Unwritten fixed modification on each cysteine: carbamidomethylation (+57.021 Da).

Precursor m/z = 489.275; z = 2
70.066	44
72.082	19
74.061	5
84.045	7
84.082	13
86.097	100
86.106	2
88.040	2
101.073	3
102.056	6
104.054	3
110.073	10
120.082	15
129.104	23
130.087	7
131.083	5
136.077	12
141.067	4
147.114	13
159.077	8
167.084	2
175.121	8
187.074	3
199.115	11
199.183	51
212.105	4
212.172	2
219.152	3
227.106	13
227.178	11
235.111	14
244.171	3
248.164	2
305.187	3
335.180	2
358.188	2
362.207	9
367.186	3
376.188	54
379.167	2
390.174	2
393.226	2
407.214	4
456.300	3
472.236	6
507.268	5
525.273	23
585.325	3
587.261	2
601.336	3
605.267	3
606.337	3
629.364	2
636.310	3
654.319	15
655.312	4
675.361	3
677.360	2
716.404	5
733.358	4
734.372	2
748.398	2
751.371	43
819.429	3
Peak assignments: imm. P at 70.07; imm. T at 74.06; imm. E-H2O at 84.05; imm. K-NH3 at 84.08; imm. L/I at 86.10; imm. E at 102.06; y1-H2O at 129.10; y1-NH3 at 130.09; GT-CO internal at 131.08; imm. Y at 136.08; GT-H2O internal at 141.07; y1 at 147.11; GT internal at 159.08; a2 at 199.18; PE internal at 227.11; b2 at 227.18; y2 at 248.16; y3 at 305.19; y4 at 362.21; y7-H2O++ at 367.19; y7++ at 376.19; YGGT internal at 379.17; y5 at 525.27; PEYGGT internal at 605.27; y6-H2O at 636.31; y6 at 654.32; y7-H2O at 733.36; y7 at 751.37
Match: LLPEYGGTK (99%)
PTMs: none
Formula: C45H72N10O14
Calculated mass: 976.5229 Da
Share of listed intensity explained: 75%
Backbone bonds with an ion: 7 of 8
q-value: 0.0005
Source protein: 10 kDa heat shock protein, mitochondrial (HSPE1, P61604)
Species: Homo sapiens
Cleavage: one end was not made by the enzyme
Order not fixed by the main ion series: none

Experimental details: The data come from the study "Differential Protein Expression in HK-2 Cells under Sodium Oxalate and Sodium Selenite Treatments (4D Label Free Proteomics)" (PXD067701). This sample is of Homo sapiens origin. Sample details: strain: HK-2; material: cells. Digestion enzyme: trypsin. Which instrument and fragmentation? Q Exactive and HCD.